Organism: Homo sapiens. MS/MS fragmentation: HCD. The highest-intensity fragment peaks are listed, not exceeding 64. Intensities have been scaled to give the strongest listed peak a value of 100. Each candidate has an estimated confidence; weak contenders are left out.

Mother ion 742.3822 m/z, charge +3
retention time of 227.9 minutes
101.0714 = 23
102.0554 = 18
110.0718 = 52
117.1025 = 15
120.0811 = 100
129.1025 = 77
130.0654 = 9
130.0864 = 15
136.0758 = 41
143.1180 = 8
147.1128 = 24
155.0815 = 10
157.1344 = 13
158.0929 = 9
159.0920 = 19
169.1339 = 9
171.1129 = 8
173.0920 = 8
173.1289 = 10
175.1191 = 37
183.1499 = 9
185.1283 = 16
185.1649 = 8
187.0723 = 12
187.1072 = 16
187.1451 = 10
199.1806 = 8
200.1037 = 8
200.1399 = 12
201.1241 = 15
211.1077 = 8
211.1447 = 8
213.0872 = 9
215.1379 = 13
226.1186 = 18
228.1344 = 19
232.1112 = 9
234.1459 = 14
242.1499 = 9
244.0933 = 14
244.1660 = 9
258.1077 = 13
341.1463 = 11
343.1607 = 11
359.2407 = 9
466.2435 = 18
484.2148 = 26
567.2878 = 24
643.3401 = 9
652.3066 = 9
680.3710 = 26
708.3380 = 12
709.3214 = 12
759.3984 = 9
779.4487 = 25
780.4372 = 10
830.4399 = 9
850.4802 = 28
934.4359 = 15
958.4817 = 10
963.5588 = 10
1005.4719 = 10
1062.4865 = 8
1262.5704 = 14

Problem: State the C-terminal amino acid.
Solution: Arginine, i.e. R.

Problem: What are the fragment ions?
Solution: y(1) +R = 175.1191; y(4) +SFG = 466.2435; y(5) +T = 567.2878; y(6) +L = 680.3710; y(7) +V = 779.4487; y(8) +A = 850.4802; y(9) +L = 963.5588; b(2) +PG = 155.0815; b(6) = 484.2148; b(8) +PA = 652.3066; b(9) +G = 709.3214; b(12) +PGA = 934.4359; b(13) +A = 1005.4719; b(14) +G = 1062.4865; b(16) +EA = 1262.5704; y(1)-17 = 158.0929; GAA internal = 200.1037; PAG internal = 226.1186; AGE internal = 258.1077; Q immonium = 101.0714; E immonium = 102.0554; F immonium = 120.0811

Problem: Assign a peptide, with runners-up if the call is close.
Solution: PGSGGQPAGPGAAGEALAVLTSFGR (0.99)

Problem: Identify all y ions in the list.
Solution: y1, y4, y5, y6, y7, y8 and y9.

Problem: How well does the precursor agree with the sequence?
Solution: The error is +0.5 ppm, given a calculated m/z of 742.3818.

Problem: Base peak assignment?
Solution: The peak at m/z 120.0811 belongs to F immonium, i.e. the immonium ion of phenylalanine.

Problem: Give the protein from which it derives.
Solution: Extended synaptotagmin-1 (ESYT1, Q9BSJ8), residues 36 to 60.